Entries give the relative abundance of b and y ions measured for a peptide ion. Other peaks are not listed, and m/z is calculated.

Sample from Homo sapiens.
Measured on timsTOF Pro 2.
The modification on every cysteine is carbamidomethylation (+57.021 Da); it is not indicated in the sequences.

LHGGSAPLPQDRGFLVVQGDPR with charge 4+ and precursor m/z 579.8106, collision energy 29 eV
251.150[272] "b2"
272.172[483] "y2"
310.661[583] "b7^2+"
367.203[397] "b8^2+"
444.220[588] "y4"
452.225[373] "b5"
523.262[359] "b6"
572.279[526] "y5"
620.315[225] "b7"
671.347[999] "y6"
679.862[478] "y12^2+"
717.368[626] "b14^2+"
733.399[430] "b8"
770.416[526] "y7"
773.910[516] "b15^2+"
792.418[172] "y14^2+"
823.444[344] "b16^2+"
872.978[335] "b17^2+"
883.500[239] "y8"
1030.568[91] "y9"

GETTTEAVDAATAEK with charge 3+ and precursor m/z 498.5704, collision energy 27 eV
276.155[126] "y2"
288.119[105] "b3"
347.193[267] "y3"
402.709[182] "y8^2+"
448.240[249] "y4"
490.214[123] "b5"
519.277[254] "y5"
590.314[765] "y6"
619.257[134] "b6"
690.294[136] "b7"
705.341[999] "y7"
804.410[344] "y8"
875.447[190] "y9"
1004.490[121] "y10"
1105.537[23] "y11"

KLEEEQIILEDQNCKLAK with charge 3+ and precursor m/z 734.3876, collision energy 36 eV
435.732[397] "b7^2+"
459.329[244] "y4"
492.274[477] "b8^2+"
500.271[392] "b4"
553.269[449] "y9^2+"
609.811[494] "y10^2+"
619.360[772] "y5"
629.314[340] "b5"
733.403[449] "y6"
734.880[698] "b12^2+"
757.373[999] "b6"
786.924[426] "y13^2+"
851.446[414] "y14^2+"
861.461[426] "y7"
870.457[414] "b7"
915.967[301] "y15^2+"
935.964[290] "b15^2+"
976.488[136] "y8"
980.488[324] "y16^2+"
983.541[528] "b8"
1037.030[301] "y17^2+"
1096.625[74] "b9"
1105.531[528] "y9"
1218.615[471] "y10"
1225.667[329] "b10"
1331.699[272] "y11"
1444.783[255] "y12"

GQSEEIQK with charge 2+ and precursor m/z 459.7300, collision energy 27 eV
273.119[775] "b3"
388.255[489] "y3"
517.298[754] "y4"
646.341[999] "y5"
733.373[489] "y6"
861.431[320] "y7"

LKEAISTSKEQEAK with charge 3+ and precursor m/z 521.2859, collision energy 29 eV
218.150[408] "y2"
242.186[196] "b2"
347.193[199] "y3"
371.229[334] "b3"
410.214[250] "y7^2+"
442.266[314] "b4"
460.738[354] "y8^2+"
475.251[348] "y4"
504.254[381] "y9^2+"
555.350[199] "b5"
560.796[321] "y10^2+"
596.314[381] "y11^2+"
604.294[550] "y5"
642.382[189] "b6"
660.836[746] "y12^2+"
672.854[192] "b12^2+"
708.372[189] "b13^2+"
724.883[999] "y13^2+"
732.389[253] "y6"
743.430[142] "b7"
819.421[388] "y7"
920.468[290] "y8"
958.557[196] "b9"
1007.500[300] "y9"
1120.584[206] "y10"
1215.658[206] "b11"

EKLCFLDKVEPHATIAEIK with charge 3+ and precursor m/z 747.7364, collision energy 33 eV
258.145[281] "b2"
260.197[287] "y2"
371.229[373] "b3"
389.239[161] "y3"
460.277[528] "y4"
490.282[999] "y9^2+"
531.260[431] "b4"
554.803[333] "y10^2+"
567.305[477] "b9^2+"
604.338[241] "y11^2+"
631.826[580] "b10^2+"
668.385[586] "y12^2+"
674.408[224] "y6"
678.328[597] "b5"
680.352[362] "b11^2+"
725.899[385] "y13^2+"
745.445[396] "y7"
748.882[316] "b12^2+"
782.441[505] "y14^2+"
784.401[505] "b13^2+"
791.412[442] "b6"
834.924[379] "b14^2+"
855.975[281] "y15^2+"
882.504[287] "y8"
891.466[195] "b15^2+"
926.985[459] "b16^2+"
935.990[792] "y16^2+"
979.557[321] "y9"
991.506[488] "b17^2+"
992.532[804] "y17^2+"
1034.534[172] "b8"
1048.048[52] "b18^2+"
1108.600[454] "y10"
1133.602[212] "b9"
1262.645[316] "b10"
1335.763[402] "y12"

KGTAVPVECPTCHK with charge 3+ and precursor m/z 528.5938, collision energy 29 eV
277.668[194] "b6^2+"
284.172[59] "y2"
287.171[141] "b3"
358.208[133] "b4"
444.202[290] "y3"
457.277[999] "b5"
545.250[222] "y4"
554.330[261] "b6"
564.252[143] "y9^2+"
642.303[211] "y5"
653.398[211] "b7"
719.334[71] "b13^2+"
782.441[152] "b8"
802.333[158] "y6"
931.376[111] "y7"
942.471[39] "b9"
1030.444[152] "y8"
1127.497[91] "y9"
1140.572[84] "b11"

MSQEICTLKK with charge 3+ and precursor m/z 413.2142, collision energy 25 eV
275.208[390] "y2"
347.138[460] "b3"
476.181[780] "b4"
489.340[421] "y4"
510.281[999] "y8^2+"
649.370[421] "y5"
762.454[531] "y6"
891.497[281] "y7"

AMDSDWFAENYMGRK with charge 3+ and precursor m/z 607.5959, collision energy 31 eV
360.235[243] "y3"
405.144[151] "b4"
449.216[189] "y7^2+"
484.735[334] "y8^2+"
491.276[302] "y4"
520.171[202] "b5"
558.269[268] "y9^2+"
651.308[381] "y10^2+"
654.339[261] "y5"
706.250[76] "b6"
708.822[233] "y11^2+"
752.338[542] "y12^2+"
768.382[107] "y6"
809.851[999] "y13^2+"
875.372[167] "y14^2+"
897.425[911] "y7"
968.462[627] "y8"
1053.398[135] "b9"
1115.530[340] "y9"

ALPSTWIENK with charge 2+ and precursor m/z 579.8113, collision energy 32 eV
390.198[458] "y3"
470.261[999] "b5"
503.282[172] "y4"
689.362[623] "y5"
790.409[433] "y6"
877.441[757] "y7"
974.494[585] "y8"

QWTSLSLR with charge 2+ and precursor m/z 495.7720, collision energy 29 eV
315.145[430] "b2"
375.235[521] "y3"
488.319[217] "y4"
575.351[526] "y5"
676.399[999] "y6"
862.478[415] "y7"

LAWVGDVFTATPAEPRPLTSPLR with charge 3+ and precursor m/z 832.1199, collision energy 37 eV
371.208[358] "b3"
470.276[241] "b4"
518.817[192] "y9^2+"
527.298[133] "b5"
573.336[28] "y5"
583.338[95] "y10^2+"
642.325[72] "b6"
667.383[311] "y12^2+"
717.907[192] "y13^2+"
741.393[120] "b7"
753.425[233] "y14^2+"
783.472[84] "y7"
803.949[386] "y15^2+"
877.483[710] "y16^2+"
888.461[34] "b8"
927.018[306] "y17^2+"
984.531[195] "y18^2+"
989.509[46] "b9"
1013.042[999] "y19^2+"
1036.626[178] "y9"
1060.546[86] "b10"
1062.576[446] "y20^2+"
1155.616[69] "y21^2+"
1161.594[58] "b11"
1191.134[43] "y22^2+"
1458.726[22] "b14"

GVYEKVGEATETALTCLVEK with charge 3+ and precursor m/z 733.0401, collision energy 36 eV
276.155[999] "y2"
449.203[305] "b4"
488.308[804] "y4"
577.298[253] "b5"
648.339[344] "y5"
676.366[292] "b6"
732.866[396] "y13^2+"
733.388[246] "b7"
749.386[661] "y6"
775.391[753] "b15^2+"
862.430[175] "b8"
862.470[500] "y7"
933.468[221] "b9"
933.507[117] "y8"
1021.012[376] "y18^2+"
1034.515[324] "b10"
1034.555[292] "y9"
1163.558[188] "b11"